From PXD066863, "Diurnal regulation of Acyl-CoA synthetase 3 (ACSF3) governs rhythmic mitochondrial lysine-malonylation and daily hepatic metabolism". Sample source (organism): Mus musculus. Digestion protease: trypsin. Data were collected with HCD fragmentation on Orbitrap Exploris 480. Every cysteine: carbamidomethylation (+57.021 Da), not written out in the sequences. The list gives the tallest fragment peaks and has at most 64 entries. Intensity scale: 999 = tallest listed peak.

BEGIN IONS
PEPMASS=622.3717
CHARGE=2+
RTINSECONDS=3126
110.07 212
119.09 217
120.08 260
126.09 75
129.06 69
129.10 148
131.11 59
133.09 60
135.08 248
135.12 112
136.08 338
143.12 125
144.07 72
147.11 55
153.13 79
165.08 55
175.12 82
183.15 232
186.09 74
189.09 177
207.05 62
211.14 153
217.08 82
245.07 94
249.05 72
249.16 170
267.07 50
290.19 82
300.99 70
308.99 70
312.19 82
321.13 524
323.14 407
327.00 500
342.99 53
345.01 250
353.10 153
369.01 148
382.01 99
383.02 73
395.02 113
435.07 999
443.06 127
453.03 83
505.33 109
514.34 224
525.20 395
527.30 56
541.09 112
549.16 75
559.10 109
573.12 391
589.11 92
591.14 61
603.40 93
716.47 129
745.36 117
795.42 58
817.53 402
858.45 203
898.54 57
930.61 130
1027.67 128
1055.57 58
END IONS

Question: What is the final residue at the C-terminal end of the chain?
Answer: Lysine [K].

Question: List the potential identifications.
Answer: DTPLTLTVLHK[Label:13C(6)]
Match confidence: 99%

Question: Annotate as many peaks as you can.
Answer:
y7: 817.53
y9++: 514.34
H immonium: 110.07
a2: 189.09
y8: 930.61
y6: 716.47
y9: 1027.67
y1-H2O: 135.12
y9-H2O++: 505.33
y2: 290.19
b2: 217.08
y1: 153.13

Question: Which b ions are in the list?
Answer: b2.

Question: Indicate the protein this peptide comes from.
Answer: Corticosteroid-binding globulin (Serpina6, Q06770), residues 330 to 340.

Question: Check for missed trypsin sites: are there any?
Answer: Count: 0.